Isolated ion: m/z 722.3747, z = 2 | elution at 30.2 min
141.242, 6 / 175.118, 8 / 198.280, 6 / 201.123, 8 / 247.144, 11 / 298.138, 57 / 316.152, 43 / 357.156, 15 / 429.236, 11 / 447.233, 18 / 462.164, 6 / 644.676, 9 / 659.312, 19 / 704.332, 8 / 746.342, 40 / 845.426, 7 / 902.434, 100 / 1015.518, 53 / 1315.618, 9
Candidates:
#1 DTVILGVSPDSANR	near certain
PTMs: none; Chemical formula: C60H102N18O23; Calculated monoisotopic mass: 1442.7365 Da; Error: -1.2 ppm; Bonds covered: 8 of 13; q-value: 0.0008
Peaks accounted for: 175.118: y1+ | 447.233: y4+ | 659.312: y6+ | 746.342: y7+ | 845.426: y8+ | 902.434: y9+ | 1015.518: y10+ | 316.152: b3+ | 429.236: b4+ | 298.138: b3-H2O+ | 201.123: int. TV

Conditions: Enzyme: trypsin. These are HCD spectra acquired on Q Exactive HF.